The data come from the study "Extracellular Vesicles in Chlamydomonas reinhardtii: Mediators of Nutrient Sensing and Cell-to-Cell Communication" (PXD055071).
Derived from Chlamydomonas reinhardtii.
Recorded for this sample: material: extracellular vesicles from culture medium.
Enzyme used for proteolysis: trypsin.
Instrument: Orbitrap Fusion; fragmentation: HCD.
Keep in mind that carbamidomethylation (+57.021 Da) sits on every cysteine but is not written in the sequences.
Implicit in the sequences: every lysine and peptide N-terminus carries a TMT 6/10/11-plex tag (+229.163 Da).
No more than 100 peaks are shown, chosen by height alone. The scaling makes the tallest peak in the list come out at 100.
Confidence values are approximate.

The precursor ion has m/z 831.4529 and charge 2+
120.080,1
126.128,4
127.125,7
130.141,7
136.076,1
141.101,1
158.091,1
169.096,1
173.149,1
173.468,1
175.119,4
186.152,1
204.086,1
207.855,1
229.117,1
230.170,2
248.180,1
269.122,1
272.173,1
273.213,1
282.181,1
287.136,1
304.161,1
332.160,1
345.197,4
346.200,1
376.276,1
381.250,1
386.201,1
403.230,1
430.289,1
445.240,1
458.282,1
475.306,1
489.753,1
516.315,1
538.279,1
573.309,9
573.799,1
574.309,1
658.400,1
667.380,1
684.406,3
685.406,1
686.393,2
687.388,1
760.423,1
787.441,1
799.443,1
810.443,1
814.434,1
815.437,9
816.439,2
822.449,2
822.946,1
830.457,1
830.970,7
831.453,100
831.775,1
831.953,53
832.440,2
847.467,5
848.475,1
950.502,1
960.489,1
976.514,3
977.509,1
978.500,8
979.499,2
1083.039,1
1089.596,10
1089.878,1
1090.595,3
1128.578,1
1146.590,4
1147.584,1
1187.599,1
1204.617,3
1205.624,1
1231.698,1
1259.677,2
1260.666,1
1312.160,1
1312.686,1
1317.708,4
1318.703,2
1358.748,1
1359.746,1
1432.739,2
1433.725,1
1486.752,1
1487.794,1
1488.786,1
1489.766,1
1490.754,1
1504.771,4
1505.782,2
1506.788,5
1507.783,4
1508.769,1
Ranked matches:
#1 DLDLEYPALVER, very strong
Modifications: only the fixed ones
Molecular formula: C72[13C]4H121N16[15N]O24
Monoisotopic mass: 1660.8875 Da
Precursor error: +2.3 ppm
Neutral mass: 1660.891 Da
Annotation:
  126.128 tag reporter
  127.125 tag reporter
  130.141 tag reporter
  136.076 imm(Y)
  141.101 int PA-CO
  158.091 y1-NH3
  169.096 int PA
  175.119 y1
  229.117 int LD
  230.170 intact tag
  282.181 int PAL
  287.136 y2-NH3
  304.161 y2
  332.160 int YPA
  345.197 b1
  346.200 b1 M+1
  381.250 int PALV
  386.201 y3-NH3
  403.230 y3
  430.289 a2
  458.282 b2
  516.315 y4
  573.309 b3
  574.309 b3 M+1
  658.400 a4
  667.380 y6-NH3
  684.406 y6
  685.406 y6 M+1
  686.393 b4
  787.441 a5
  815.437 b5
  816.439 b5 M+1
  822.449 prec-H2O^2
  822.946 prec-H2O^2 M+1
  831.453 prec^2
  831.953 prec^2 M+1
  847.467 y7
  848.475 y7 M+1
  950.502 a6
  960.489 b6-H2O
  976.514 y8
  977.509 y8 M+1
  978.500 b6
  979.499 b6 M+1
  1089.596 y9
  1090.595 y9 M+1
  1128.578 b8-H2O
  1146.590 b8
  1147.584 b8 M+1
  1187.599 y10-NH3
  1204.617 y10
  1205.624 y10 M+1
  1259.677 b9
  1317.708 y11
  1318.703 y11 M+1
  1358.748 b10
  1359.746 b10 M+1
  1487.794 b11
  1488.786 b11 M+1